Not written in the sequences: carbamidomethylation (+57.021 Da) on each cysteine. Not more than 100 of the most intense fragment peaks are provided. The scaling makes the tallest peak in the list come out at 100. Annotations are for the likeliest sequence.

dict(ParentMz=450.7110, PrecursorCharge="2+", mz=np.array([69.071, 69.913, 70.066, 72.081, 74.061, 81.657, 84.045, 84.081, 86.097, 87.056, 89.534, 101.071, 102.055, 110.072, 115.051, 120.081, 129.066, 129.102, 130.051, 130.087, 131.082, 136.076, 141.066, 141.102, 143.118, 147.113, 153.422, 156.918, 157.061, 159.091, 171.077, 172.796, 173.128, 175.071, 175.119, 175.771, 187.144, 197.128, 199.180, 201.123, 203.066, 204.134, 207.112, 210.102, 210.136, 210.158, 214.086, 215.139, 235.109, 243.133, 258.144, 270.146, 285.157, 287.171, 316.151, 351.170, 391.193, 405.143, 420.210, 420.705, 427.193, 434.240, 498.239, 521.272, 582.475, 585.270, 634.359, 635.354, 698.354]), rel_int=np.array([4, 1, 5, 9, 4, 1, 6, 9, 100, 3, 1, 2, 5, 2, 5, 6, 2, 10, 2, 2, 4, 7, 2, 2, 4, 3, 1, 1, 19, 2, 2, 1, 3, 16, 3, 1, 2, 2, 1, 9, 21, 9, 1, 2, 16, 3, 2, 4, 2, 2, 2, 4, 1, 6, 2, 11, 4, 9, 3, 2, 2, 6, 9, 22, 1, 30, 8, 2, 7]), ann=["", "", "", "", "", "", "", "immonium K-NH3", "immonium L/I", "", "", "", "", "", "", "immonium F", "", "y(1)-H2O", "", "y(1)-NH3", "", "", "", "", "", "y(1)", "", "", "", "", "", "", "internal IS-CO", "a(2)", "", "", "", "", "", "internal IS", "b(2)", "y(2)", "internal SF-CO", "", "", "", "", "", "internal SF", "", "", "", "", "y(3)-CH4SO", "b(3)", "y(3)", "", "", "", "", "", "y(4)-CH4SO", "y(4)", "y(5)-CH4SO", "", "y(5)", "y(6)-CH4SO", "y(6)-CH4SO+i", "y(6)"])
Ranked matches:
  SDISFM(ox)GK [0.99]
Modified residues: oxidation on M6 | Elemental formula: C38H61N9O14S | Theoretical neutral mass: 899.4059 Da | Precursor error: +1.8 ppm | Observed mass: 899.407 Da

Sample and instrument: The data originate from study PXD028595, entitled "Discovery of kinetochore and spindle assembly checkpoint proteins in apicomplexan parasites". Sample from Plasmodium berghei anka. The study seeks kinetochore and spindle assembly checkpoint proteins in apicomplexan parasites, which lack most canonical kinetochore components. Tagged candidate proteins in Plasmodium berghei were immunoprecipitated and their interacting partners identified by LC-MS/MS, leading to nine new apicomplexan kinetochore proteins. The mass spectrometer was Q Exactive HF.